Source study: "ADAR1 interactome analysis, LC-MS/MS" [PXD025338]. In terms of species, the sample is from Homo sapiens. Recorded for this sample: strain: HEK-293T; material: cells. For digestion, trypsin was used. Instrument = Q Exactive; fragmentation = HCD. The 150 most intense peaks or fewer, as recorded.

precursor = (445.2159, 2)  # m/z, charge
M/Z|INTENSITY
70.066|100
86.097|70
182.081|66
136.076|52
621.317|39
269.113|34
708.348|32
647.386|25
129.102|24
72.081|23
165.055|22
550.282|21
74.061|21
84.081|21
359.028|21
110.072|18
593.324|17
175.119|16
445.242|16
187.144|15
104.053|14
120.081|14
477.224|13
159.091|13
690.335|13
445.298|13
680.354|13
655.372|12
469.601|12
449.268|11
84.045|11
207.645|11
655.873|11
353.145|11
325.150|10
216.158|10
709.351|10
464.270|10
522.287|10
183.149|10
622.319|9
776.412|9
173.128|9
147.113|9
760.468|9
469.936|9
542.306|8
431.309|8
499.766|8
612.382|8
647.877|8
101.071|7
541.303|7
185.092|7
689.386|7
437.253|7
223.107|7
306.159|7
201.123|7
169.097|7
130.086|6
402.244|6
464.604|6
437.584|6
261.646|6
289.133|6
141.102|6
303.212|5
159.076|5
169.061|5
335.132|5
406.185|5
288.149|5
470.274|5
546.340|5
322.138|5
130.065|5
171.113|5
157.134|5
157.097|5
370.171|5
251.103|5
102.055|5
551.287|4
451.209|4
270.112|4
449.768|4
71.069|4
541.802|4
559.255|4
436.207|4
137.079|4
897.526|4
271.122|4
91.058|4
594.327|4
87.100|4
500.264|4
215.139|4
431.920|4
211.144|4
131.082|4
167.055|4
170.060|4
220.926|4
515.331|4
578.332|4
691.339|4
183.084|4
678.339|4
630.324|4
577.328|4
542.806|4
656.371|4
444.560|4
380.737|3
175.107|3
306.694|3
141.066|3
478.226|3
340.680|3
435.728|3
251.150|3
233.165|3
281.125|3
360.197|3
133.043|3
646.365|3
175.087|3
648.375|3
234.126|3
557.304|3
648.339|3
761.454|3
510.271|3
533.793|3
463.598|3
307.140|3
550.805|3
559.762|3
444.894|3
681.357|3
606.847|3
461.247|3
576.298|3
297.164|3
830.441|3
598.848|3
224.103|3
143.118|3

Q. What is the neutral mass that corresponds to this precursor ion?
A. Multiplying (m/z − 1.00728) by 2 gives a neutral mass of 888.417 Da.

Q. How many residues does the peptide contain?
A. Its length is 7 residues.

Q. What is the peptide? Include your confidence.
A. MRYVASY
Match confidence: probable, 95%
Could also be: none found

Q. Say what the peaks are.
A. 72.081 -> imm V; 104.053 -> imm M; 136.076 -> imm Y; 137.079 -> imm Y isotope; 182.081 -> y1; 183.084 -> y1 isotope; 251.103 -> y2-H2O; 269.113 -> y2; 271.122 -> b2-NH3; 288.149 -> b2; 322.138 -> y3-H2O; 436.207 -> precursor-H2O^2; 451.209 -> b3; 522.287 -> a4; 550.282 -> b4; 551.287 -> b4 isotope; 593.324 -> a5; 594.327 -> a5 isotope; 621.317 -> b5; 622.319 -> b5 isotope; 680.354 -> a6; 681.357 -> a6 isotope; 690.335 -> b6-H2O; 691.339 -> b6-H2O isotope; 708.348 -> b6; 709.351 -> b6 isotope

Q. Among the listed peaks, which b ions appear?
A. b2, b3, b4, b5 and b6.

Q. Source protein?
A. Large ribosomal subunit protein P2 (RPLP2, P05387), residues 1 to 7.